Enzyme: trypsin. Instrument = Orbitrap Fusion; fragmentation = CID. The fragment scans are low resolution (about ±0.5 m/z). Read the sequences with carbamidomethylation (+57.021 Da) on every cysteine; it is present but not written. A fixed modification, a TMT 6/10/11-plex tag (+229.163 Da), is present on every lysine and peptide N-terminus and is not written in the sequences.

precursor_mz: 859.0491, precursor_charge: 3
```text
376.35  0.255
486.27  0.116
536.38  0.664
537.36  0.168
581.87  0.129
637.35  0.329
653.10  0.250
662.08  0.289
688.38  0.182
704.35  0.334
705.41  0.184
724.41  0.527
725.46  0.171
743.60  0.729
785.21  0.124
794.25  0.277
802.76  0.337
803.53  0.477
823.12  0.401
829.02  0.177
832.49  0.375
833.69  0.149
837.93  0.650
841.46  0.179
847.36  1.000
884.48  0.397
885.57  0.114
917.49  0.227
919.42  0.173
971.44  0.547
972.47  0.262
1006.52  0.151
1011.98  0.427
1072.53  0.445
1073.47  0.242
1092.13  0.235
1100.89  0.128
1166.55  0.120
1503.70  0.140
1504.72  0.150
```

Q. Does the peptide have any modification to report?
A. Nope.

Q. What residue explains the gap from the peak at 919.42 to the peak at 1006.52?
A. A difference of 87.10 is observed; it matches serine (S), residue mass 87.03.

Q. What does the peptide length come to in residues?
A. The peptide has 19 residues.

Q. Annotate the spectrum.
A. y1 +K (376.35); y2 +C (536.38); y3 +T (637.35); y4 +S (724.41); y5 +C (884.48); y6 +S (971.44); y6^2 (486.27); y7 +T (1072.53); y11^2 (785.21); y12^2 +S (829.02); b5 (704.35); b6 +Q (832.49); b7 +S (919.42); b8 +S (1006.52); b9 +C (1166.55); b12 +SSY (1503.70); b13^2 +T (802.76); b18^2 (1100.89); b12-18^2 (743.60); b15-18^2 (917.49); y9^2 or b11-18^2 (662.08); y2 isotope (537.36); y4 isotope (725.46); b6 isotope (833.69); y5 isotope (885.57); y6 isotope (972.47); y7 isotope (1073.47); b12 isotope (1504.72)

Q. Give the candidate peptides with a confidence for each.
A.
  SACGVQSSCSSYTSCSTCK | confident, 99%